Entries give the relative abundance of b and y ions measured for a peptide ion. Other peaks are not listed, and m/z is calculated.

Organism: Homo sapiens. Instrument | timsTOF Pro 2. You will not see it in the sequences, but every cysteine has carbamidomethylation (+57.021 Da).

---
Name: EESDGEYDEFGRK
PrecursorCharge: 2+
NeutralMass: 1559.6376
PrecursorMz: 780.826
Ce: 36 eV
x: [360.235,518.173,636.346,647.216,751.373,914.437,1043.479,1215.528]
relInt: [76,96,96,96,24,51,100,22]
ann: ["y3","b5","y5","b6","y6","y7","y8","y10"]

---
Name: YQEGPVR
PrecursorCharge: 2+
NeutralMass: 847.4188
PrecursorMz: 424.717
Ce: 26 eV
x: [274.187,292.129,371.240,428.262,478.193,557.304,575.246,685.363]
relInt: [16,23,12,49,13,100,4,47]
ann: ["y2","b2","y3","y4","b4","y5","b5","y6"]

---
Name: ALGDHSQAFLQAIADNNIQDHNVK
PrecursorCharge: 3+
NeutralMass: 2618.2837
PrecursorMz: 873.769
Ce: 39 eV
x: [357.177,360.224,390.685,427.230,464.220,484.251,494.236,497.283,520.762,541.273,581.268,584.791,598.786,612.310,620.309,634.305,676.852,690.847,709.326,712.370,740.369,780.363,790.395,826.905,853.453,920.471,927.432,967.496,1020.019,1040.516,1130.541,1168.575,1239.612,1267.603]
relInt: [12,65,12,59,60,76,63,100,55,51,42,59,67,37,88,45,12,40,74,48,59,33,33,47,14,12,44,34,55,27,47,30,51,28]
ann: ["b4","y3","b8(2+)","y7(2+)","b9(2+)","y8(2+)","b5","y4","b10(2+)","y9(2+)","b6","b11(2+)","y10(2+)","y5","b12(2+)","y11(2+)","b13(2+)","y12(2+)","b7","b14(2+)","y6","b8","y14(2+)","b16(2+)","y7","y16(2+)","b9","y8","y18(2+)","b10","b21(2+)","b11","b12","y11"]

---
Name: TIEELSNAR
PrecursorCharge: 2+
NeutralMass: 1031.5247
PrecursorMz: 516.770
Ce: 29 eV
x: [246.156,344.182,360.199,447.231,473.224,560.315,673.340,689.358,787.383,818.400]
relInt: [98,49,7,58,31,66,43,61,16,100]
ann: ["y2","b3","y3","y4","b4","y5","b6","y6","b7","y7"]

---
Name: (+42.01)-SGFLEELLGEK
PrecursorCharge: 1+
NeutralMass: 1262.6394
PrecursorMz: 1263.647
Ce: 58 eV
x: [333.177,334.140,446.261,447.224,559.345,576.266,688.388,705.309,817.430,818.393,930.514,931.477]
relInt: [58,90,100,85,45,68,39,98,39,40,16,52]
ann: ["y3","b3","y4","b4","y5","b5","y6","b6","y7","b7","y8","b8"]